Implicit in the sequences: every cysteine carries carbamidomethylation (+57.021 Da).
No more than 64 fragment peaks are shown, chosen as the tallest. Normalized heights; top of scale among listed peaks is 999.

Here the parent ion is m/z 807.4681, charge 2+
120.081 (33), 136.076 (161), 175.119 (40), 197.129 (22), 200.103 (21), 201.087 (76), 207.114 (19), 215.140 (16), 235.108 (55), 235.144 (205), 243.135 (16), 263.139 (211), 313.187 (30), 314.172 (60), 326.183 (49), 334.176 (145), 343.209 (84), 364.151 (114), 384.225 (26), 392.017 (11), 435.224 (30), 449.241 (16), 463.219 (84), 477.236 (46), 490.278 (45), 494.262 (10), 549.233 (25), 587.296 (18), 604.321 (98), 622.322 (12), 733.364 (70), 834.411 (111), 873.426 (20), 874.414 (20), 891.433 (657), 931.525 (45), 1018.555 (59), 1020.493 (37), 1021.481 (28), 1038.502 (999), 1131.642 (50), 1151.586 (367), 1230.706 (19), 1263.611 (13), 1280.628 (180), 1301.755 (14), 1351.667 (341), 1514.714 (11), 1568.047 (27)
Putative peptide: IAQAVISPVIQAEFK
Certainty: 90%
Calculated mass: 1612.9188 Da
Intensity explained: 7%
Cleavages seen: 7 of 14
Neutral mass: 1612.922 Da
Stretches of unproven order: I1-Q3, P8-I10, A12-K15
Peak labels: 120.081 [Imm-F] | 313.187 [b3] | 384.225 [b4] | 477.236 [y4-NH3] | 494.262 [y4] | 622.322 [y5] | 931.525 [y8] | 1018.555 [y9] | 1131.642 [y10] | 1230.706 [y11] | 1301.755 [y12]
Further peaks fit a co-eluting peptide: VYAEIFGTENFPAR (2+, m/z 807.40): 175.119 [y1] | 263.139 [b2] | 334.176 [b3] | 343.209 [y3] | 463.219 [b4] | 490.278 [y4] | 604.321 [y5] | 733.364 [y6] | 834.411 [y7] | 891.433 [y8] | 1038.502 [y9] | 1151.586 [y10] | 1280.628 [y11] | 1351.667 [y12]

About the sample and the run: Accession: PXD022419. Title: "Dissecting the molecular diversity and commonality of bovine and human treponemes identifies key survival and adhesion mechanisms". Sample conditions: organism: Treponema phagedenis; material: cell pellet. Proteolysis was carried out with trypsin. Instrument: Q Exactive.